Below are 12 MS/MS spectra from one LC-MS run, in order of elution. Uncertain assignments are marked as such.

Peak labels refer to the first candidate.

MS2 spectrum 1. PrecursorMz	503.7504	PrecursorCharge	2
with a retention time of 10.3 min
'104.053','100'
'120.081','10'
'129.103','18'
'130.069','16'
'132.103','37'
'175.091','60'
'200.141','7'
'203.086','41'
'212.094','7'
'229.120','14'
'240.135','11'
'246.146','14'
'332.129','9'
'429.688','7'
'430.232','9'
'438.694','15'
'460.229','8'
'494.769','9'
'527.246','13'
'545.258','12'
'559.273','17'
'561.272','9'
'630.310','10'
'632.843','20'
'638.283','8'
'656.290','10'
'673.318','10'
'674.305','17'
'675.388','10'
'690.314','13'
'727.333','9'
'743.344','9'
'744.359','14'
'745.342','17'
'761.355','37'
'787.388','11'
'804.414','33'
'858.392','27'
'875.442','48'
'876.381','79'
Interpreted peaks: 132.103 y1 | 246.146 y2 | 804.414 y7 | 203.086 b2 | 332.129 b3 | 460.229 b4 | 561.272 b5 | 690.314 b6 | 761.355 b7 | 229.120 y2-NH3 | 787.388 y7-NH3 | 743.344 b7-H2O | 429.688 b8-NH3++ | 175.091 a2 | 430.232 AEKT internal | 104.053 M immonium
What it could be:
* MAEKTEANL [high, 99%]
Modifications: none | Chemical formula: C41H71N11O16S | Observed mass: 1005.486 Da

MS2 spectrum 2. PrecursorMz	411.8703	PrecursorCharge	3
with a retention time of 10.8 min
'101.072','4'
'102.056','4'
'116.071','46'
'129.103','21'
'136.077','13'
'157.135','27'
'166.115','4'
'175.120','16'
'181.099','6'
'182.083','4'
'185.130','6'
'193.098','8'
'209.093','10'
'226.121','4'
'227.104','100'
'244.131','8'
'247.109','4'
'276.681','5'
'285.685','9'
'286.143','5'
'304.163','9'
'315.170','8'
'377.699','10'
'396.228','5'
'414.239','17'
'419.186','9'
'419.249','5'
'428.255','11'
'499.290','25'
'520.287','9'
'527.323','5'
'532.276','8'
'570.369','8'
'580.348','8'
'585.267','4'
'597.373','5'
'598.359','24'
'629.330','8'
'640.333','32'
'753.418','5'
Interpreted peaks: 175.120 y1 | 419.249 y3 | 520.287 y4 | 585.267 b5 | 102.056 E immonium
What it could be:
* SPRDEETLMR [fairly high, 90%]
Modifications: none | Chemical formula: C49H84N16O19S | Observed mass: 1232.589 Da

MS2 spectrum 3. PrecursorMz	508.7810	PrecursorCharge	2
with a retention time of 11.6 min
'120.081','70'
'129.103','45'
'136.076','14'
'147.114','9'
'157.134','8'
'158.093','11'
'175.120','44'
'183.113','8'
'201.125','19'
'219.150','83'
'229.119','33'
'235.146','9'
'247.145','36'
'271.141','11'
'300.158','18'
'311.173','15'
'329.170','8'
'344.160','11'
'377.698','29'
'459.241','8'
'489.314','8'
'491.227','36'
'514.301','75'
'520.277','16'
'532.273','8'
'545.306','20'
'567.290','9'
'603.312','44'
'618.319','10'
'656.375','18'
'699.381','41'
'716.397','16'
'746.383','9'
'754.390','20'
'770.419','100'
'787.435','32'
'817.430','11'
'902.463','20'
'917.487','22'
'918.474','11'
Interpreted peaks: 147.114 y1 | 514.301 y5 | 699.381 y7 | 770.419 y8 | 917.487 y9 | 247.145 b2 | 129.103 y1-H2O | 219.150 a2 | 271.141 NVG internal | 311.173 PNV internal | 120.081 F immonium
What it could be:
* VFAGQPNVGK [high, 99%]
Modifications: none | Chemical formula: C46H73N13O13 | Observed mass: 1015.547 Da
Looks chimeric with: LDALAQEGAK [z=2] - 229.119 b2 | 300.158 b3 | 532.273 y5 | 603.312 y6 | 716.397 y7 | 787.435 y8 | 902.463 y9

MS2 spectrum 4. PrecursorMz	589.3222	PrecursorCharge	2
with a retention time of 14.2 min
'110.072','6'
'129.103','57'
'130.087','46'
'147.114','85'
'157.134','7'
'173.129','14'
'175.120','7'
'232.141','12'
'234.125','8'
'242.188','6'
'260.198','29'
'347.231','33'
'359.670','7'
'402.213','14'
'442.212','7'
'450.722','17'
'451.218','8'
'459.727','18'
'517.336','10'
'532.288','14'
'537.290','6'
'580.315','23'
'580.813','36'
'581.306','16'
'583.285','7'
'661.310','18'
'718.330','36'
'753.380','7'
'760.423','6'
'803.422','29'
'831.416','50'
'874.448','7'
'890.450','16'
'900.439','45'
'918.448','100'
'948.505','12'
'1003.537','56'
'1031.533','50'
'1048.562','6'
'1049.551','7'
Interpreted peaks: 147.114 y1 | 260.198 y2 | 347.231 y3 | 517.336 y5 | 760.423 y7 | 661.310 b5 | 718.330 b6 | 359.670 b6++ | 831.416 b7 | 918.448 b8 | 459.727 b8++ | 1031.533 b9 | 129.103 y1-H2O | 130.087 y1-NH3 | 242.188 y2-H2O | 900.439 b8-H2O | 450.722 b8-H2O++ | 451.218 b8-NH3++ | 234.125 a2 | 803.422 a7 | 890.450 a8 | 1003.537 a9 | 580.315 p-H2O++ | 580.813 p-NH3++
What it could be:
* NFRNEGISIK [high, 99%]
Modifications: none | Chemical formula: C51H84N16O16 | Observed mass: 1176.630 Da

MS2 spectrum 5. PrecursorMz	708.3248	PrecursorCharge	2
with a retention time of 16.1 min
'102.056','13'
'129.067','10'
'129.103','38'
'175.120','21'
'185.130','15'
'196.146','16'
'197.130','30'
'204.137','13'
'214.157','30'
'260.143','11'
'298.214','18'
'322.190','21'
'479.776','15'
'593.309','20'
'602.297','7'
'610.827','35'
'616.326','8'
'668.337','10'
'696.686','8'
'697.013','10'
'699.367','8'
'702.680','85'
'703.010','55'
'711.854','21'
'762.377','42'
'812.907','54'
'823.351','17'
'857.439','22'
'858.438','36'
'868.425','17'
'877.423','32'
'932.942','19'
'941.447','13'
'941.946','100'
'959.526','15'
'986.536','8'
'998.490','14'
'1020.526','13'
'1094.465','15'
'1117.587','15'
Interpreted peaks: 175.120 y1 | 322.190 y2 | 593.309 y5 | 823.351 b7 | 1094.465 b10 | 102.056 E immonium
What it could be:
* YARGEMDAAEFR [fairly high, 90%]
Modifications: none | Chemical formula: C60H90N18O20S | Observed mass: 1414.635 Da

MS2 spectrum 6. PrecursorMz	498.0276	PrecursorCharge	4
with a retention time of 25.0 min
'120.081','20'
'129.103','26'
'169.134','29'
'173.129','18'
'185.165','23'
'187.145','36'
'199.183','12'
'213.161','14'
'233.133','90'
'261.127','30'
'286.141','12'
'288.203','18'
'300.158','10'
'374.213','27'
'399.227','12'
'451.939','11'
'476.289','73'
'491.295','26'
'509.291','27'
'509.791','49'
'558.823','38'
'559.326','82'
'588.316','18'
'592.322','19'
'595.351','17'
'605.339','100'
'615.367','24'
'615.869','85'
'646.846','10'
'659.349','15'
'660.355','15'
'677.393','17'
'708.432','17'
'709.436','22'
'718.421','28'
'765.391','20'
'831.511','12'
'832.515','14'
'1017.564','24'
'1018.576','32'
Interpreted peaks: 288.203 y2 | 660.355 y5 | 592.322 y15+++ | 187.145 a2 | 120.081 F immonium
What it could be:
* TLGDFQRLPLTSKEDLR [low, 60%]
Observed mass: 1988.081 Da

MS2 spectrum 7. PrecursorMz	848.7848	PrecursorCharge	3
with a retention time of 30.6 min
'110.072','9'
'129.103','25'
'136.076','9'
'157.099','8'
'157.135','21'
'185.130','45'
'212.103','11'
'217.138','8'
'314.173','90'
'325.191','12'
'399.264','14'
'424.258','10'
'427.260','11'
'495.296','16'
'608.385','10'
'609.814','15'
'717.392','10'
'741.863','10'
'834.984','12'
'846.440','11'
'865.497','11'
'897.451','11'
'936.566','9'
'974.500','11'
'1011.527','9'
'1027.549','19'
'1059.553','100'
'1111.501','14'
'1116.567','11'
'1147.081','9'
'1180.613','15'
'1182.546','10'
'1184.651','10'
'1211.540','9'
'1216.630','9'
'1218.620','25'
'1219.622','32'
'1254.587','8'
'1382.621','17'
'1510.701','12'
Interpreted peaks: 1111.501 y10 | 1182.546 y11 | 1382.621 y13 | 1510.701 y14 | 897.451 y17++ | 1059.553 y20++ | 1180.613 y22++ | 185.130 b2 | 314.173 b3 | 427.260 b4 | 129.103 y1-H2O | 1027.549 y20-CH4SO++ | 157.135 a2 | 399.264 a4 | 212.103 PN internal | 325.191 IPN internal | 424.258 PNIV internal | 495.296 PNIVA internal | 608.385 PNIVAL internal
What it could be:
* LAEIPNIVALKEAAGSTDQM(ox)SELK [fairly high, 90%]
Modifications: oxidation on M20 | Chemical formula: C109H186N28O39S | Observed mass: 2543.333 Da

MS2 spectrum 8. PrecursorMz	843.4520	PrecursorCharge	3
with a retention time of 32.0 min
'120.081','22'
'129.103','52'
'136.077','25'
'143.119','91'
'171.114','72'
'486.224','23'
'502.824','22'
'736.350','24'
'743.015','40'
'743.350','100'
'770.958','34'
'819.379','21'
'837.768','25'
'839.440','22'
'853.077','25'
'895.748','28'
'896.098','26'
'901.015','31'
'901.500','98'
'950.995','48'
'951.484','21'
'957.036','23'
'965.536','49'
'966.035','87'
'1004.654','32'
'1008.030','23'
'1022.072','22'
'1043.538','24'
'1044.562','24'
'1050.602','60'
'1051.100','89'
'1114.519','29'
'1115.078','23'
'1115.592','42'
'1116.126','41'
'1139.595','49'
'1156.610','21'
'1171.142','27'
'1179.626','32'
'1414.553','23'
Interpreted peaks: 1004.654 y9 | 502.824 y9++ | 901.015 y16++ | 965.536 y17++ | 1022.072 y18++ | 1050.602 y19++ | 1179.626 y21++ | 171.114 b2 | 486.224 b5 | 957.036 y17-NH3++ | 143.119 a2 | 120.081 F immonium | 136.077 Y immonium | 966.035 y17++ isotope | 1051.100 y19++ isotope
What it could be:
* AVEEGLENFSVYSVHKLAAPVIR [fairly high, 90%]
Modifications: none | Chemical formula: C115H182N30O34 | Observed mass: 2527.334 Da

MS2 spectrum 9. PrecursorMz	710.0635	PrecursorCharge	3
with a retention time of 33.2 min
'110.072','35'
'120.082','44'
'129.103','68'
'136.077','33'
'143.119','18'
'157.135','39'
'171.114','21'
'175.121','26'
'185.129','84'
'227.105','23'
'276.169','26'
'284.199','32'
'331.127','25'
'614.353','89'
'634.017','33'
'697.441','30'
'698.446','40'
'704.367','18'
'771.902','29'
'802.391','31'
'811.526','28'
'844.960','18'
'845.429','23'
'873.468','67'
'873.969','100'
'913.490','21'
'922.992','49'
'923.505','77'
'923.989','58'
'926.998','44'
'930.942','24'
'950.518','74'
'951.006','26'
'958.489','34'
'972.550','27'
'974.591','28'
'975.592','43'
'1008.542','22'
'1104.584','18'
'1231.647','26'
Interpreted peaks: 614.353 y5 | 844.960 y14++ | 873.468 y15++ | 922.992 y16++ | 972.550 y17++ | 185.129 b2 | 284.199 b3 | 129.103 y1-H2O | 157.135 a2 | 136.077 Y immonium | 873.969 y15++ isotope
What it could be:
* LAVVGGDDREIYLIPELQK [fairly high, 90%]
Modifications: none | Chemical formula: C96H158N24O30 | Observed mass: 2127.169 Da

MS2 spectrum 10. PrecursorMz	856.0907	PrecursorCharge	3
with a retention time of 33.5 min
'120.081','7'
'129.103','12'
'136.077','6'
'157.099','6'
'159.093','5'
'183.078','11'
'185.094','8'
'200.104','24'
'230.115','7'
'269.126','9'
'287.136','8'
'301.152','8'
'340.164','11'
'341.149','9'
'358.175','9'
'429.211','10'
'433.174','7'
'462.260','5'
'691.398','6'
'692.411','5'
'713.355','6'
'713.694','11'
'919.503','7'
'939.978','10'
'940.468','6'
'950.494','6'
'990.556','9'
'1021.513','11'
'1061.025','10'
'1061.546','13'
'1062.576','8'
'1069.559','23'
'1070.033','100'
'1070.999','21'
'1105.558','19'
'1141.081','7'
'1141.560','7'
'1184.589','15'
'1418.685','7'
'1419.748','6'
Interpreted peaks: 462.260 y4 | 691.398 y6 | 919.503 y8 | 990.556 y9 | 200.104 b2 | 287.136 b3 | 358.175 b4 | 429.211 b5 | 129.103 y1-H2O | 1061.025 y20-NH3++ | 183.078 b2-NH3 | 269.126 b3-H2O | 340.164 b4-H2O | 341.149 b4-NH3 | 230.115 SAA internal | 433.174 PYGD internal | 136.077 Y immonium | 159.093 W immonium
What it could be:
* AQSAAPYGDSSLGNWAAEVTKDTVK [fairly high, 90%]
Modifications: none | Chemical formula: C111H172N30O40 | Observed mass: 2565.250 Da

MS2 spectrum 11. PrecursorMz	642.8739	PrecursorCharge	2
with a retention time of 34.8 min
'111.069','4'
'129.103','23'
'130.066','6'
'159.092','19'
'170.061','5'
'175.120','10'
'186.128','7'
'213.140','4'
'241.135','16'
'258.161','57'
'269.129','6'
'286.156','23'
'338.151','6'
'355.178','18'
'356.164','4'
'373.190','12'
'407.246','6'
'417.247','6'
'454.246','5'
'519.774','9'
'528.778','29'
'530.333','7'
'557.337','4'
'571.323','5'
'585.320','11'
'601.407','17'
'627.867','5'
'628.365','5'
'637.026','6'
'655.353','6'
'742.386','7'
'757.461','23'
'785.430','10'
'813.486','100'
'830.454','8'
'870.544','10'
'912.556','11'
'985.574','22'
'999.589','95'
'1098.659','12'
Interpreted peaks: 175.120 y1 | 601.407 y5 | 813.486 y7 | 407.246 y7++ | 912.556 y8 | 999.589 y9 | 1098.659 y10 | 286.156 b2 | 373.190 b3 | 355.178 b3-H2O | 454.246 b4-H2O | 258.161 a2 | 159.092 W immonium
What it could be:
* WVSVPDSLILR [high, 99%]
Modifications: none | Chemical formula: C60H97N15O16 | Observed mass: 1283.733 Da
Looks chimeric with: AAIRNESAKDLLNLLER [z=3] - 417.247 y3 | 530.333 y4 | 655.353 b6 | 742.386 b7 | 757.461 y6 | 870.544 y7 | 985.574 y8

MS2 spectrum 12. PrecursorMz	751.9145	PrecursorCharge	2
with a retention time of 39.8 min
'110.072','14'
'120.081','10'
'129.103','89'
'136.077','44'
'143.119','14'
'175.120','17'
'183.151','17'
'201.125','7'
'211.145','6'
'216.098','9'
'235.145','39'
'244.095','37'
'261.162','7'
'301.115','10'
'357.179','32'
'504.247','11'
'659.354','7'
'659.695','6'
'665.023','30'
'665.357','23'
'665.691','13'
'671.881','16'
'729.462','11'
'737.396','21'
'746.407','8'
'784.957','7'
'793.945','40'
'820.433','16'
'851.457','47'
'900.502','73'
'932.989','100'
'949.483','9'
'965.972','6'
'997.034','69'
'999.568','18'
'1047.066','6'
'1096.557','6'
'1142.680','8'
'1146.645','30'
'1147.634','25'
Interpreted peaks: 175.120 y1 | 900.502 y8 | 999.568 y9 | 1146.645 y10 | 244.095 b2 | 357.179 b3 | 504.247 b4 | 216.098 a2 | 120.081 F immonium
What it could be:
* NEIFVPEMLIAAR [fairly high, 90%]
Modifications: none | Chemical formula: C68H111N17O19S | Observed mass: 1501.814 Da

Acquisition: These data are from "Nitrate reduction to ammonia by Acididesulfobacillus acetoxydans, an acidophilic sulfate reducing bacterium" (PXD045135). The sample under study is from Acididesulfobacillus acetoxydans. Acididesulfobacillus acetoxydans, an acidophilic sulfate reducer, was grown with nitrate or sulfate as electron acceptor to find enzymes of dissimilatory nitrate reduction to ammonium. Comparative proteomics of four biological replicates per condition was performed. For digestion, trypsin was used. For these measurements the instrument was Orbitrap Exploris 480 and fragmentation was done by HCD.